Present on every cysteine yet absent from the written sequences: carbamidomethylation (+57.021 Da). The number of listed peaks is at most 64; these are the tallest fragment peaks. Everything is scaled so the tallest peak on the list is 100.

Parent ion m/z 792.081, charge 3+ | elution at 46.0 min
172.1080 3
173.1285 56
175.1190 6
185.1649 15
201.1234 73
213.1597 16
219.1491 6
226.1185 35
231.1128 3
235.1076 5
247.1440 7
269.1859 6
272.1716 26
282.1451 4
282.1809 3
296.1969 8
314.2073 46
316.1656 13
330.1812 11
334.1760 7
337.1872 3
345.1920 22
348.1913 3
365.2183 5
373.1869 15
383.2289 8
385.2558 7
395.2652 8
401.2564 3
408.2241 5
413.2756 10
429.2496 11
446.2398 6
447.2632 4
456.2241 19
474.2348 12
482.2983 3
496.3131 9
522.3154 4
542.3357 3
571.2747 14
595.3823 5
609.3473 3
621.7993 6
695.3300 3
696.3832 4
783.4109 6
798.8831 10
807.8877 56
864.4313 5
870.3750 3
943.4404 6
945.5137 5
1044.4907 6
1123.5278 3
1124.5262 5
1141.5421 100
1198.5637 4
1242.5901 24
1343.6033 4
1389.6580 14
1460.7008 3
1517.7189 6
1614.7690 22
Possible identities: {"TVIVFSLPGAFTPTCSSSHLPR": 0.99}
Mods: only the fixed ones
Theoretical neutral mass: 2373.2151 Da
Share of listed intensity explained: 84%
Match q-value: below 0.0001
Source protein: Hybrid peroxiredoxin (Thioredoxin reductase) (VSAL_I2713, B6EM34)
Peak labels: 173.1285 (a(2)), 175.1190 (y(1)), 185.1649 (internal-VI-CO), 201.1234 (b(2)), 213.1597 (internal-VI), 219.1491 (internal-VF-CO), 226.1185 (internal-PGA), 235.1076 (internal-FS), 247.1440 (internal-VF), 272.1716 (y(2)), 296.1969 (b(3)-H2O), 314.2073 (b(3)), 316.1656 (internal-VFS-H2O), 330.1812 (internal-FSL-H2O), 334.1760 (internal-VFS), 348.1913 (internal-FSL), 373.1869 (internal-PGAF), 385.2558 (y(3)), 395.2652 (b(4)-H2O), 413.2756 (b(4)), 447.2632 (internal-IVFS), 474.2348 (internal-PGAFT), 522.3154 (y(4)), 542.3357 (b(5)-H2O), 571.2747 (y(10) 2+), 609.3473 (y(5)), 621.7993 (y(11) 2+), 695.3300 (y(12) 2+), 696.3832 (y(6)), 783.4109 (y(7)), 798.8831 (y(15)-H2O 2+), 807.8877 (y(15) 2+), 864.4313 (y(16) 2+), 943.4404 (y(8)), 1044.4907 (y(9)), 1123.5278 (y(10)-H2O), 1124.5262 (y(10)-H2O 13C), 1141.5421 (y(10)), 1242.5901 (y(11)), 1389.6580 (y(12)), 1460.7008 (y(13)), 1517.7189 (y(14)), 1614.7690 (y(15))

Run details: The material is from Aliivibrio salmonicida LFI1238. Cultures in minimal medium with 1% beta-chitin harvested at mid-exponential phase; supernatant, pellet and chitin-bound fractions; BugBuster lysis, TCA precipitation, short SDS-gel cleanup, in-gel trypsin digestion, C18 ZipTip; label-free LC-MS/MS on Q Exactive. Sample conditions: strain: LFI1238; medium: minimal medium with 1% beta-chitin as sole carbon source; time: mid-exponential phase. Protease for the digest: trypsin. Instrument and fragmentation method: Q Exactive, HCD.